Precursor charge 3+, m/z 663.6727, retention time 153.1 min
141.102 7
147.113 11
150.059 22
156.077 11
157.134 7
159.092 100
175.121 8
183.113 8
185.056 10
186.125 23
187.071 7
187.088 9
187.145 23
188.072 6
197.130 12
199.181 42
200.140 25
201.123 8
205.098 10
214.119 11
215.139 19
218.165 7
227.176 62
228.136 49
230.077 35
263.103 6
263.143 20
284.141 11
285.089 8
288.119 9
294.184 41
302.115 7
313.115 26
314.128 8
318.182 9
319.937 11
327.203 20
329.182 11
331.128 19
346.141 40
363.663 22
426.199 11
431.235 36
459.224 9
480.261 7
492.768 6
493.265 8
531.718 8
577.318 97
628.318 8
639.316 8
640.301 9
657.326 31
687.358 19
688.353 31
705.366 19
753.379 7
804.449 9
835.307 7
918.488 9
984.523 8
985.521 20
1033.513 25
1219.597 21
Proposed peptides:
* DNTINVLWDNVQPWFK 0.99
Mods: none
Calculated monoisotopic mass: 1987.9792 Da
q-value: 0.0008
Protein's organism: Nematostella vectensis
Observed mass: 1987.996 Da
Order taken from the database: D1-N2, I4-V6
Annotation:
* 159.092 = imm W
* 577.318 = y4
* 228.136 = int(IN)
* 294.184 = y2
* 230.077 = b2
* 657.326 = b6
* 688.353 = y5-17
* 313.115 = b3-18
* 1033.513 = y8
* 200.140 = int(IN-28)
* 187.145 = int(TI-28)
* 186.125 = int(NV-28)
* 1219.597 = y9
* 327.203 = int(INV)
* 215.139 = int(TI)
* 705.366 = y5
* 331.128 = b3
* 197.130 = int(TI-18)
* 329.182 = int(NTI)
* 284.141 = int(PW)
* 214.119 = int(NV)
* 147.113 = y1
* 426.199 = b4-18
* 804.449 = y6
* 918.488 = y7
* 640.301 = b6-17
* 639.316 = b6-18
* 302.115 = int(WD)
* 753.379 = b7-17
* 480.261 = y3

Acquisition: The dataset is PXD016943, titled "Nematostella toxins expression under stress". The sample derives from Nematostella vectensis. Experimental condition: material: whole polyps (3 females pooled); strain: North Carolina population; treatment: control (20 °C, normal conditions). Protein digestion was performed with trypsin. The instrument in this experiment was Q Exactive; ions were fragmented by HCD.